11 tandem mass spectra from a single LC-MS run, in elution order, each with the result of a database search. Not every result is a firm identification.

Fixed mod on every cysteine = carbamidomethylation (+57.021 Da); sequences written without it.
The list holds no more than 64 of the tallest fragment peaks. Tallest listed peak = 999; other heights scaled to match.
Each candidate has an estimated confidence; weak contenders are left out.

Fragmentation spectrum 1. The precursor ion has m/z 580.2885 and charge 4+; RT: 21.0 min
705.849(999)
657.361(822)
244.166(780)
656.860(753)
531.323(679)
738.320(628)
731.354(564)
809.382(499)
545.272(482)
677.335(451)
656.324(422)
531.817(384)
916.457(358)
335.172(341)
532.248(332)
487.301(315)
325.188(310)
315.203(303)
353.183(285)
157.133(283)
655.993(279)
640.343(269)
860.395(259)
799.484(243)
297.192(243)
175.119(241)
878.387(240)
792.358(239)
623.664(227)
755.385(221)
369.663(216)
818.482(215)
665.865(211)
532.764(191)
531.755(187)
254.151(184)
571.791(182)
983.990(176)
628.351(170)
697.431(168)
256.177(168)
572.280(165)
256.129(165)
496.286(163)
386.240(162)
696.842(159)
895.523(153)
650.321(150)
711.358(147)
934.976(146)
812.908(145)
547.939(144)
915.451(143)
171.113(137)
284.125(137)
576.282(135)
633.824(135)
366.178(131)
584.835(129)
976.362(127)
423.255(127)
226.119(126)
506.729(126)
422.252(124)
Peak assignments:
175.12: y1
256.13: int GPT
325.19: a4
335.17: b4-H2O
353.18: b4
386.24: int SKAV
487.30: y5
576.28: b7-H2O
584.84: y12-H3PO4++
628.35: y13-H3PO4++
633.82: y12++
655.99: y20+++
656.32: y20+++ isotope
656.86: y14-H3PO4++
657.36: y14-H3PO4++ isotope
677.34: y13++
696.84: y14-H2O++
705.85: y14++
755.39: y15++
792.36: b9-NH3
799.48: y8
809.38: b9
Possible identities:
1. PGPTPSGTNVGSSGRS(+79.97)PSKAVAAR [80%]
2. PGPTPSGTNVGSS(+79.97)GRSPSKAVAAR [10%]
These differ only in where the modification sits.
Taxon: Mus musculus

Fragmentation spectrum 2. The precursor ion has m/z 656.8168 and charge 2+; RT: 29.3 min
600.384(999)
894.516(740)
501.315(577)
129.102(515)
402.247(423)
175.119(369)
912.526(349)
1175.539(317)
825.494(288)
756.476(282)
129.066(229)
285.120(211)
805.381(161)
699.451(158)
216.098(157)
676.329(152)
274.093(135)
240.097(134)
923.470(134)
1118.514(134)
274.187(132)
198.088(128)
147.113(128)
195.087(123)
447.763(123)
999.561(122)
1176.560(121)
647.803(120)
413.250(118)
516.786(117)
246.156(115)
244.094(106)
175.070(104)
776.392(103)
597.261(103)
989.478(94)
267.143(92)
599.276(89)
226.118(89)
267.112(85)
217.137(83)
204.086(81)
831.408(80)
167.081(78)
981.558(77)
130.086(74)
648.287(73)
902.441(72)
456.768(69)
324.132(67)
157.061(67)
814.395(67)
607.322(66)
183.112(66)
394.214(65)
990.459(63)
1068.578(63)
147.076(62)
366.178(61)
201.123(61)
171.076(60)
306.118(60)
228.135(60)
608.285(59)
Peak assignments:
129.07: b2
147.08: int SS-CO
157.06: int SS-H2O
175.07: int SS
175.12: y1
198.09: b3-H2O
216.10: b3
228.14: int VQ
274.19: y2
285.12: b4-H2O
402.25: y3
413.25: y8-H3PO4++
456.77: y9-H3PO4++
501.32: y4
600.38: y5
699.45: y6
756.48: y7
825.49: y8-H3PO4
912.53: y9-H3PO4
923.47: y8
999.56: y10-H3PO4
Possible identities:
1. GASSSS(+79.97)GVVVQVR [99%]
Theoretical neutral mass: 1311.6184 Da
Precursor error: +0.5 ppm
Taxon: Mus musculus
Order not shown by the fragments: G1-A2
Another precursor seems to contribute: HGESAWNLENR (2+, m/z 656.81): b2 195.09, b3 324.13, y6 831.41, y7 902.44, y8 989.48, y10 1175.54

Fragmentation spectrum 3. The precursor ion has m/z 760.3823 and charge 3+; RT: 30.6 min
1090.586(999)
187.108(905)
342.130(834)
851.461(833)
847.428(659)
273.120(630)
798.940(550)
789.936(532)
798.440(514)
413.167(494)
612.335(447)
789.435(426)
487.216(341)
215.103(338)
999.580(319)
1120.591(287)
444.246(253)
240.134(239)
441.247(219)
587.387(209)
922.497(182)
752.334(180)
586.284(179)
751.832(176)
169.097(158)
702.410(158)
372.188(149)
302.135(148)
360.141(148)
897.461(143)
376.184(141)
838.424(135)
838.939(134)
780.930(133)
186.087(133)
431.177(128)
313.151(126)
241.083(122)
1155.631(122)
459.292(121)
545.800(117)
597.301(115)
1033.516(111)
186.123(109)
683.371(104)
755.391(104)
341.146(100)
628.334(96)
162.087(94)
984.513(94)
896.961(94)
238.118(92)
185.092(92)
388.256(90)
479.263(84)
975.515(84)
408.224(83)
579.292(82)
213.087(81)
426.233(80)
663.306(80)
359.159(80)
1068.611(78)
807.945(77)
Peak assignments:
187.11: a2
215.10: b2
273.12: int SGQ
302.14: b3
313.15: int PSAG
341.15: b4-H2O
359.16: b4
372.19: int VSGQ
388.26: y3
441.25: int PSAGK
444.25: int TVDK
459.29: y4
487.22: b5
586.28: b6
587.39: y5
612.34: int PTVDKA
702.41: y6
755.39: y14++
798.44: y16-H3PO4++
798.94: y16-H3PO4++ isotope
838.42: y16-H2O++
847.43: y16++
896.96: y17++
897.46: b19-H3PO4++
999.58: y9
1068.61: y10-H3PO4
1155.63: y11-H3PO4
Possible identities:
1. DVSGQVPSAGKSS(+79.97)PTVDKAQLK [85%]
2. DVSGQVPSAGKS(+79.97)SPTVDKAQLK [10%]
These differ only in where the modification sits.
Theoretical neutral mass: 2278.1206 Da
Precursor error: +2.0 ppm
Taxon: Mus musculus
Order not shown by the fragments: D1-V2, P7-S8, A9-S13, P14-V16, Q20-K22

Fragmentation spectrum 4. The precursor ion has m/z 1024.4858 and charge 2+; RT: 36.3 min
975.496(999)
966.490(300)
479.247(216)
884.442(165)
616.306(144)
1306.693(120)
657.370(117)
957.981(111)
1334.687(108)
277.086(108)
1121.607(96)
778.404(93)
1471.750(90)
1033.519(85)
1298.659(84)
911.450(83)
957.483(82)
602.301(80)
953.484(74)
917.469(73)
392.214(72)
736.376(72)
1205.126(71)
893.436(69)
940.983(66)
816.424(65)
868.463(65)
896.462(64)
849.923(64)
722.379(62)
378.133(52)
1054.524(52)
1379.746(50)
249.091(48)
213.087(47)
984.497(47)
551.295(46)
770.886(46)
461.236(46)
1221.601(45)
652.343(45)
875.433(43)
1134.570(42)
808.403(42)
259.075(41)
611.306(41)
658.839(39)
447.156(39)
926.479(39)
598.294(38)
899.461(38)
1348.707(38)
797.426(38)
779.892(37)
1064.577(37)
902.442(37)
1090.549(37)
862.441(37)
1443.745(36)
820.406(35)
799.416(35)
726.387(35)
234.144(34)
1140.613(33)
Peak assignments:
213.09: int PD
234.14: y2
392.21: y4
461.24: y5-H2O
479.25: y5
551.30: b5-H3PO4
598.29: y6-H2O
611.31: b11-H3PO4++
616.31: y6
652.34: b6-H3PO4
736.38: b13-H3PO4++
778.40: y14++
779.89: b14-H3PO4++
808.40: b15-H3PO4++
816.42: y8
875.43: y16-H2O++
884.44: y16++
896.46: b8-H3PO4
899.46: y9-H2O
902.44: b17-H3PO4++
917.47: y9
940.98: y17++
975.50: parent-H3PO4++
1033.52: b9-H3PO4
1054.52: y10
1134.57: b10-H3PO4
1221.60: b11-H3PO4
1298.66: y12
1334.69: b12-H3PO4
1471.75: b13-H3PO4
Possible identities:
1. S(+79.97)LPDRTPFHTSLHSGTSK [99%]
Theoretical neutral mass: 2046.9524 Da
Precursor error: +2.3 ppm
Taxon: Mus musculus
Order not shown by the fragments: P3-D4, R5-T6, P7-F8, S11-L12, G15-T16, S17-K18

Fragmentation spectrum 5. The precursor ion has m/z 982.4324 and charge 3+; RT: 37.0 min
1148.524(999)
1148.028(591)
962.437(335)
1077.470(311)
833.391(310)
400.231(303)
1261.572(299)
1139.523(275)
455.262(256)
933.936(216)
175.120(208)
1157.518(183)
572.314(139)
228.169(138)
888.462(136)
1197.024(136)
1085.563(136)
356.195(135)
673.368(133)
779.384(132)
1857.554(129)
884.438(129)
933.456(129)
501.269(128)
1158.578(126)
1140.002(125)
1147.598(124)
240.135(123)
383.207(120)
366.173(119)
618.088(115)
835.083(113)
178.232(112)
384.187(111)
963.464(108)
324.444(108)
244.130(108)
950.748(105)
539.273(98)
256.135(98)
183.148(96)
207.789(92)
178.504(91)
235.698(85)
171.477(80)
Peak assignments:
175.12: y1
228.17: b2
383.21: y3-NH3
400.23: y3
455.26: b5-H3PO4
501.27: y4
572.31: y5
673.37: y6
833.39: y7
962.44: y8
1077.47: y9
1140.00: y20-NH3++
1148.03: y21-H3PO4++
1148.52: y21-H3PO4++ isotope
1197.02: y21++
Possible identities:
1. VKSGT(+79.97)PPRPGS(+79.97)VTNMQADECTATPQR [35%]
2. VKSGT(+79.97)PPRPGSVT(+79.97)NMQADECTATPQR [30%]
3. VKS(+79.97)GTPPRPGS(+79.97)VTNMQADECTATPQR [10%]
4. VKS(+79.97)GTPPRPGSVT(+79.97)NMQADECTATPQR [10%]
These differ only in where the modification sits.
Taxon: Mus musculus

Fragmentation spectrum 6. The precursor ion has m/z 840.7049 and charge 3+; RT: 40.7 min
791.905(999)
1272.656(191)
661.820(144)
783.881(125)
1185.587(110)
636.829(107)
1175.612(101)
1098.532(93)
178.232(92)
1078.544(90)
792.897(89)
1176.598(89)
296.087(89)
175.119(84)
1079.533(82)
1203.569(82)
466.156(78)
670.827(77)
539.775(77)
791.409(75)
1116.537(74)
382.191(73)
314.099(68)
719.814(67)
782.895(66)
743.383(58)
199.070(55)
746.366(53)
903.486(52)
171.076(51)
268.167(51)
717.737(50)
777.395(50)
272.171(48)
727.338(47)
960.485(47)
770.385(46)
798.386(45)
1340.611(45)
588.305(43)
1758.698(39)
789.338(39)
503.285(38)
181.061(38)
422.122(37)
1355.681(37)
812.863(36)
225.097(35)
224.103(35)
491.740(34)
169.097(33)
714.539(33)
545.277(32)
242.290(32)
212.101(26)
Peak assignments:
175.12: y1
199.07: b2-H3PO4
268.17: int PAV
314.10: b3-H3PO4
539.78: y9++
588.31: y10++
636.83: y11++
727.34: y12++
1078.54: y9
1175.61: y10
1272.66: y11
1355.68: y12-H3PO4
Possible identities:
1. (+42.01)-SS(+79.97)DTSPAVVTT(+79.97)PPPPSMPHKER [35%]
2. (+42.01)-S(+79.97)SDTSPAVVTT(+79.97)PPPPSMPHKER [30%]
3. (+42.01)-SSDTS(+79.97)PAVVTT(+79.97)PPPPSMPHKER [15%]
These differ only in where the modification sits.

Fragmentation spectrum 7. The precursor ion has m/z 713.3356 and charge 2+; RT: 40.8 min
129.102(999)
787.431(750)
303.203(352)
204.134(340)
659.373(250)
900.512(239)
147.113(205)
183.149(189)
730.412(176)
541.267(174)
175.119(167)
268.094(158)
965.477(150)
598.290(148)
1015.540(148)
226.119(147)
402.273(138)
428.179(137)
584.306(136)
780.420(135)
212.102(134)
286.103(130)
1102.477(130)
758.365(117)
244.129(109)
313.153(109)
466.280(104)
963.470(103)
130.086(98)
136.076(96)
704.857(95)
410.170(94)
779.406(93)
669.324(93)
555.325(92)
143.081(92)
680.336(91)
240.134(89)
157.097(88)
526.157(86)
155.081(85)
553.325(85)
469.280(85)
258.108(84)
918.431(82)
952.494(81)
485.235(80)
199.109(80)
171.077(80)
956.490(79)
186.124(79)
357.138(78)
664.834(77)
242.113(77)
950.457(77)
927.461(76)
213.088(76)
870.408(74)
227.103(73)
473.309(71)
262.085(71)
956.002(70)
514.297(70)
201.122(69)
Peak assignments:
129.10: y1-H2O
130.09: y1-NH3
143.08: b2
147.11: y1
157.10: int VG
186.12: y2-H2O
204.13: y2
212.10: b3-H3PO4
258.11: int AGE
303.20: y3
313.15: b4-H3PO4
402.27: y4
428.18: b5-H3PO4
473.31: y5
526.16: b5
541.27: b6-H3PO4
598.29: b7-H3PO4
659.37: y7
669.32: b8-H3PO4
730.41: y8
787.43: y9
900.51: y10
1015.54: y11
Possible identities:
1. AAS(+79.97)TDLGAGEAVVGK [90%]
2. AAST(+79.97)DLGAGEAVVGK [10%]
These differ only in where the modification sits.
Theoretical neutral mass: 1424.6548 Da
Precursor error: +1.3 ppm
Taxon: Mus musculus
Order not shown by the fragments: S3-T4, G9-E10

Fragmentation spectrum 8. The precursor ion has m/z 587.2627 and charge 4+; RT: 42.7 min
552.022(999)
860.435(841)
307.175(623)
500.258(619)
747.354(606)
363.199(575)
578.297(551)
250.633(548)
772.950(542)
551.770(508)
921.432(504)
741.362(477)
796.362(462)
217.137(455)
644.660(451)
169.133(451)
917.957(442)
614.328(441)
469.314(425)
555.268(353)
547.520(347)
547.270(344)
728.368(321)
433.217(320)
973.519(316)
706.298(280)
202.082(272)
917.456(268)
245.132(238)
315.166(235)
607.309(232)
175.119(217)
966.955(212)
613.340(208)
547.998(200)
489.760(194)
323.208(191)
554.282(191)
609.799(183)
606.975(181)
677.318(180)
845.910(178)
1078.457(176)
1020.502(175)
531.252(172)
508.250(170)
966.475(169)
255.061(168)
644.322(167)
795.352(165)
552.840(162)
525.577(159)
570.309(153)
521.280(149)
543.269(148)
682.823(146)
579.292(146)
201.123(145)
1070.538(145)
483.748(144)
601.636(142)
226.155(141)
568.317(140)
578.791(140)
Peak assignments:
175.12: y1
250.63: y4++
307.18: y5++
315.17: b4
500.26: y4
613.34: y5
Possible identities:
1. ASVGS(+79.97)PGGSSEAHMAEPTLSTHR [30%]
2. ASVGSPGGS(+79.97)SEAHMAEPTLSTHR [10%]
3. ASVGSPGGSS(+79.97)EAHMAEPTLSTHR [10%]
4. ASVGSPGGSSEAHMAEPT(+79.97)LSTHR [5%]
These differ only in where the modification sits.

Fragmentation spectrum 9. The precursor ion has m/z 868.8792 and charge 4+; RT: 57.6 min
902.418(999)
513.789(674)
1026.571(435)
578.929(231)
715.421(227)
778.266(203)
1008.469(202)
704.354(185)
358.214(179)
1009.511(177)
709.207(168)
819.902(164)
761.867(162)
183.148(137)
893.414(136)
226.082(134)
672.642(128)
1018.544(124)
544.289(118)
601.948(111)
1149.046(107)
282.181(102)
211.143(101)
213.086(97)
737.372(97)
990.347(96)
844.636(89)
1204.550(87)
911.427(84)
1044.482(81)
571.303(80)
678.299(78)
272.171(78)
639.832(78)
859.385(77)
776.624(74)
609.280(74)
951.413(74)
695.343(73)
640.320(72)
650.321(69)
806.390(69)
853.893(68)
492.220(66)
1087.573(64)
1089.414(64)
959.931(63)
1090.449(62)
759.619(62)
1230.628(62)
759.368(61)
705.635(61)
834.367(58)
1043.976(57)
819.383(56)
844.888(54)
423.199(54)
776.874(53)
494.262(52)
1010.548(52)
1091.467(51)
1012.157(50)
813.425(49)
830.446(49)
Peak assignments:
183.15: int PL-CO
211.14: int PL
213.09: int PD
272.17: y2
282.18: int PLA
358.21: y6++
423.20: int PTSH
494.26: int PLAPD
513.79: y9++
571.30: y10++
609.28: int PTSHW
639.83: y11++
695.34: y12-H2O++
704.35: y12++
715.42: y6
737.37: int PTSHWK
761.87: y13++
813.43: y7-NH3
819.38: y14++
830.45: y7
853.89: y15-H3PO4++
902.42: y16-H3PO4++
951.41: y16++
959.93: y17-H3PO4++
1026.57: y9
1043.98: y19-H3PO4++
1044.48: y27+++
1089.41: b19-NH3++
1149.05: y21-H3PO4++
Possible identities:
1. SSS(+79.97)PTSHWKPLAPDPS(+79.97)DDEHDPVDSISRPR [50%]
2. SS(+79.97)SPTSHWKPLAPDPS(+79.97)DDEHDPVDSISRPR [15%]
3. SSSPTS(+79.97)HWKPLAPDPS(+79.97)DDEHDPVDSISRPR [15%]
4. S(+79.97)SSPTSHWKPLAPDPS(+79.97)DDEHDPVDSISRPR [10%]
These differ only in where the modification sits.
Taxon: Mus musculus

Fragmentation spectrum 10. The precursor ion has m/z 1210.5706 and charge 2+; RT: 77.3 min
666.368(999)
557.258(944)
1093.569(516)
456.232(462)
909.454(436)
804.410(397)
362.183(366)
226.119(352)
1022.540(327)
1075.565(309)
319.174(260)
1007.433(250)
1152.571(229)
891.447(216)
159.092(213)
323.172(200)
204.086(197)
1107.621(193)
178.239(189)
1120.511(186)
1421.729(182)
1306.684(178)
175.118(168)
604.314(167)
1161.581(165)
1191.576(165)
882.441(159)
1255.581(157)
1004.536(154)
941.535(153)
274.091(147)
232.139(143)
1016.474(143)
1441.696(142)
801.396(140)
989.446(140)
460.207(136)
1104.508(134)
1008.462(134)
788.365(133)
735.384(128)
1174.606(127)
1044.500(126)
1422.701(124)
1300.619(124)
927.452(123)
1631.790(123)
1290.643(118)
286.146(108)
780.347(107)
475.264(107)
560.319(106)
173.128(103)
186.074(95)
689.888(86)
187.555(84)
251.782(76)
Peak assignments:
159.09: imm. W
173.13: a2
175.12: y1
232.14: y2
319.17: y3
456.23: y4
666.37: y6
735.38: y7-H3PO4
788.37: b7
909.45: y9-H3PO4
1007.43: y9
1008.46: y19-H2O++
1016.47: b9
1022.54: y10-H3PO4
1093.57: y11-H3PO4
1120.51: y10
1161.58: parent-H3PO4++
1290.64: y12
1300.62: b12
1306.68: y13-H3PO4
1421.73: y14-H3PO4
Possible identities:
1. LSWGTENLDNVALSSS(+79.97)PIHSGR [95%]
Theoretical neutral mass: 2419.1169 Da
Precursor error: +4.0 ppm
Taxon: Mus musculus
Order not shown by the fragments: L1-N7, L8-D9, V11-A12, S14-S16, P17-I18

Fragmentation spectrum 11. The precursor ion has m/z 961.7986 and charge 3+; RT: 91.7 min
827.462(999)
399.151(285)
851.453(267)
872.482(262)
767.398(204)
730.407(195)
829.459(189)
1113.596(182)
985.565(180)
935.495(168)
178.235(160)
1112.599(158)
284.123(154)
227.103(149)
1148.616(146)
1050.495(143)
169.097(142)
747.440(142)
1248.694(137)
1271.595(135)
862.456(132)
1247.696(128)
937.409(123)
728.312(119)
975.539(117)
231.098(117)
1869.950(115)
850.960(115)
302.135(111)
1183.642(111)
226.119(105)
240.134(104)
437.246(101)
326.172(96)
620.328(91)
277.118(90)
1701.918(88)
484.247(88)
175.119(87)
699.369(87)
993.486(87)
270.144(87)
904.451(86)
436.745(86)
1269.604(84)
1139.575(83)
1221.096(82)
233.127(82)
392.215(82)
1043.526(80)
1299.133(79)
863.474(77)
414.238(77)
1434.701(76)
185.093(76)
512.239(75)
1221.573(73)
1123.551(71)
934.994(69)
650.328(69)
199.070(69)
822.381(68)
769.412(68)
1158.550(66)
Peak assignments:
226.12: int PGA
231.10: b2
284.12: b3-H2O
302.14: b3
392.22: y4
414.24: y9++
730.41: y8
767.40: b8-H3PO4
827.46: y9
1043.53: y11
1139.58: y12-H2O
1269.60: y13-NH3
Possible identities:
1. TEAVS(+79.97)PTVSQLSAVFENSEPPGALTSGK [50%]
2. TEAVSPTVSQLS(+79.97)AVFENSEPPGALTSGK [20%]
3. TEAVSPTVSQLSAVFENS(+79.97)EPPGALTSGK [5%]
4. TEAVSPT(+79.97)VSQLSAVFENSEPPGALTSGK [5%]
These differ only in where the modification sits.
Taxon: Mus musculus
Another precursor seems to contribute: KGSITSVQAIYVPADDLTDPAPATTFAHLDATTVLSR (4+, m/z 961.50): y1 175.12, y7 747.44, b9 872.48, b10 985.57, y10 1112.60, y11 1183.64, b12 1247.70

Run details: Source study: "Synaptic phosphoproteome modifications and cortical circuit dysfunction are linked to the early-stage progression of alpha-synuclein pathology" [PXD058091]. The sample material stems from Mus musculus. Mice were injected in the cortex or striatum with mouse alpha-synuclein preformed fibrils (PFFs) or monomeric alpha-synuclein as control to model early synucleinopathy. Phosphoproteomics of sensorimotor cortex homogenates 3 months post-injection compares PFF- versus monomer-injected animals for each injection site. Peptides were produced with trypsin as the protease. Fragmentation was carried out by HCD, with Orbitrap Fusion Lumos as the instrument.